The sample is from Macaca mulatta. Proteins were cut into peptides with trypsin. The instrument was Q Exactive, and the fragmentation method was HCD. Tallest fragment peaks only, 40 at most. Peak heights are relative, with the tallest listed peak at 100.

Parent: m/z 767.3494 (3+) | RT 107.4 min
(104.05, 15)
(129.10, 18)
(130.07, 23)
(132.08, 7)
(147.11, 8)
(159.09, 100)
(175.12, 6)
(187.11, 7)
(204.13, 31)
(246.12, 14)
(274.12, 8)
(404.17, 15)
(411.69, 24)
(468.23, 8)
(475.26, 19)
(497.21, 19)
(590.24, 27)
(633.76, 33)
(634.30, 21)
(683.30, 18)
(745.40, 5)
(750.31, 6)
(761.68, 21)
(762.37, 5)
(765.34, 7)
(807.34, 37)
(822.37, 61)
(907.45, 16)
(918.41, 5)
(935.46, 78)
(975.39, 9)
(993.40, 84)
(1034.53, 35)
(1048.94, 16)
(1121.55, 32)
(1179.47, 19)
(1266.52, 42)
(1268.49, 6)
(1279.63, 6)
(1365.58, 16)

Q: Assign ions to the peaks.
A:
159.09,immonium W
993.40,y9
935.46,b7
822.37,b6
1266.52,y11
807.34,y7
1034.53,b8
633.76,y11^2+
1121.55,b9
204.13,y2
590.24,y10^2+
411.69,b6^2+
761.68,parent-NH3^3+
634.30,b4
497.21,y9^2+
1179.47,y10
475.26,y4
683.30,y12^2+
129.10,y1-H2O
1365.58,y12
104.05,immonium M
404.17,y7^2+
246.12,SW-CO internal
975.39,y9-H2O
274.12,SW internal
468.23,b7^2+
147.11,y1
187.11,y2-NH3
750.31,y6

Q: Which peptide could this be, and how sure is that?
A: RWYQMGIVSWGEGC(+57.02)DRDGK (firm, 99%)

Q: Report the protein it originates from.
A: Prothrombin (F2, P00735, Bos taurus), residues 584 to 602 (other genes whose proteins hold it: 2).